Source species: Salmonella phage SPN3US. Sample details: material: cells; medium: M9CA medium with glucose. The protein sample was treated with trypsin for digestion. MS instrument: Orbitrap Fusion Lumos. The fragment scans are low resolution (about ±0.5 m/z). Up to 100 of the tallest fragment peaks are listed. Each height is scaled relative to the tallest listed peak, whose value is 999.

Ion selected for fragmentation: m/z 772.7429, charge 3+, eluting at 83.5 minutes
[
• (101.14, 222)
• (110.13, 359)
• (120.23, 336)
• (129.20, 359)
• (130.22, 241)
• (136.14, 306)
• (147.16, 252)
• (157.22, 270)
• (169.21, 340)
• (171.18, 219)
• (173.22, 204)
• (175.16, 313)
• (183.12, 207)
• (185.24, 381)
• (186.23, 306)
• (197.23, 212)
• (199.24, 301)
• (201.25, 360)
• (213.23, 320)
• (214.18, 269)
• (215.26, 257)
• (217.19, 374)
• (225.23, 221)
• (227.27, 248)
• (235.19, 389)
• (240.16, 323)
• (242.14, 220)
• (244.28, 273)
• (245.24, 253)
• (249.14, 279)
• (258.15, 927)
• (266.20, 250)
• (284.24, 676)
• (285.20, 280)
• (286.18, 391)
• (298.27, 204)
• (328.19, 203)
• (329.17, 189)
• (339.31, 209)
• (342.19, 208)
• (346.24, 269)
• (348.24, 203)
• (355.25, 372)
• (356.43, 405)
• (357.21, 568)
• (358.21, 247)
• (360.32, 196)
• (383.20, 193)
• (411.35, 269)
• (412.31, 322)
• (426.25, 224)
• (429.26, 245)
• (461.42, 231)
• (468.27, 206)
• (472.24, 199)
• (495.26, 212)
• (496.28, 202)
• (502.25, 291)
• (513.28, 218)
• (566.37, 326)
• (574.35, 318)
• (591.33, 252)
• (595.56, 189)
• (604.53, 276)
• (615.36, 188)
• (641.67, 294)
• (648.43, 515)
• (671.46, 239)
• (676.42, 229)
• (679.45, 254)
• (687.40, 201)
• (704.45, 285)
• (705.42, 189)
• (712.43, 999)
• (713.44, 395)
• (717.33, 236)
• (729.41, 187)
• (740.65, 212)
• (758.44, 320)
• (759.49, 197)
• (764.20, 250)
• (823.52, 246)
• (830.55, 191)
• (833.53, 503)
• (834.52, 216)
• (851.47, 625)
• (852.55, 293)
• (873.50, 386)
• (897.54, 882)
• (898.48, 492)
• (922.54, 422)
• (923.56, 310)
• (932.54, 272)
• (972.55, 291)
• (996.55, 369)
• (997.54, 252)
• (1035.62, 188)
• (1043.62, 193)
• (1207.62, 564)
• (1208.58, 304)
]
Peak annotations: 110.13 is Imm-H, 120.23 is Imm-F, 147.16 is y1, 240.16 is b2-H2O, 258.15 is b2, 266.20 is y2-H2O, 284.24 is y2, 355.25 is y3, 357.21 is b3, 426.25 is b7^2 or a4, 468.27 is y4, 591.33 is b5, 604.53 is b11^2, 615.36 is y5, 641.67 is y12^2, 676.42 is a6, 687.40 is b6-NH3 or y19^3, 704.45 is b6, 712.43 is y6, 713.44 is y6 isotope, 823.52 is a7 or y7-NH3, 851.47 is b7 or b16^2, 897.54 is y8, 898.48 is y8 isotope, 922.54 is b8, 923.56 is b8 isotope, 996.55 is y9, 997.54 is y9 isotope, 1035.62 is b9, 1207.62 is b11, 1208.58 is b11 isotope
Proposed sequence: [+42.0106]-TNVPHIFAIGDIVGQPM[+15.9949]LAHK (80%)
Measured neutral mass: 2315.207 Da